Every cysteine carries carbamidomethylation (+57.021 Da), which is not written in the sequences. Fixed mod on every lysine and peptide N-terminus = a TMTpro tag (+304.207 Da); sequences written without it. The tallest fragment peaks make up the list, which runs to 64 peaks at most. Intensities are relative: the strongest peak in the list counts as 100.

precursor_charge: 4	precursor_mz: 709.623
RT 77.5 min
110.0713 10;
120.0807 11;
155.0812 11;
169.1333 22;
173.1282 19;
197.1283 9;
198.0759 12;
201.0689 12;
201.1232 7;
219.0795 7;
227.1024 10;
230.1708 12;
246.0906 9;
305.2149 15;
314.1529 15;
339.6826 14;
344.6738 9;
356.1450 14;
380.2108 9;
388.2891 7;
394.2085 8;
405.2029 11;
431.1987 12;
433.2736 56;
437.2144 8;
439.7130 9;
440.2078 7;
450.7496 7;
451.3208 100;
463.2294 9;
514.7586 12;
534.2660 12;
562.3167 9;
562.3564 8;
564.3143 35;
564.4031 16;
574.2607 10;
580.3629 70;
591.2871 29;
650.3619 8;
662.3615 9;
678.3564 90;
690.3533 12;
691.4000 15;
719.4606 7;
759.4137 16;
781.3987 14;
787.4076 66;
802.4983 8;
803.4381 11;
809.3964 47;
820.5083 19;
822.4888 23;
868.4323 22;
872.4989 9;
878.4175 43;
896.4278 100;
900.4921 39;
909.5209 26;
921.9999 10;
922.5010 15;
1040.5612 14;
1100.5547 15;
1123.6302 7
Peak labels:
mz,ion
451.3208,y1
580.3629,y2
822.4888,y4
909.5209,y5
1040.5612,y6
921.9999,y15 2+
433.2736,b1
564.3143,b2
678.3564,b3
809.3964,b4
896.4278,b5
562.3564,y2-H2O
691.4000,y3-H2O
878.4175,b5-H2O
650.3619,a3
781.3987,a4
868.4323,a5
155.0812,internal PG
169.1333,internal PV-CO
173.1282,internal SI-CO
197.1283,internal PV
201.0689,internal MS-H2O
201.1232,internal SI
219.0795,internal MS
246.0906,internal MN
437.2144,internal PPGNA
463.2294,internal PPPGN
534.2660,internal PPPGNA
305.2149,intact tag
922.5010,y15 2+ isotope
ID: QMNMSPPPGNAGPVIMSIEEK
Probability: 0.99
Molecular formula: C110[13C]14H205N27[15N]4O37S3
Theoretical neutral mass: 2834.4626 Da
Bonds covered: 11 of 20
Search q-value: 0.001
Measured neutral mass: 2834.463 Da
Stretches of unproven order: P7-I15, I18-E19

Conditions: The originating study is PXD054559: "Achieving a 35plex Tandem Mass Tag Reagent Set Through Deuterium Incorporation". Species: Homo sapiens. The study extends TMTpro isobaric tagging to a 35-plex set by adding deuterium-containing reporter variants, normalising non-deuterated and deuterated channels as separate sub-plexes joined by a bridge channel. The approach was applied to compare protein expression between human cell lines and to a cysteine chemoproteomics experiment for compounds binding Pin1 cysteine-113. The sample: material: cells. The proteins had been digested by trypsin. Fragmentation was done with HCD.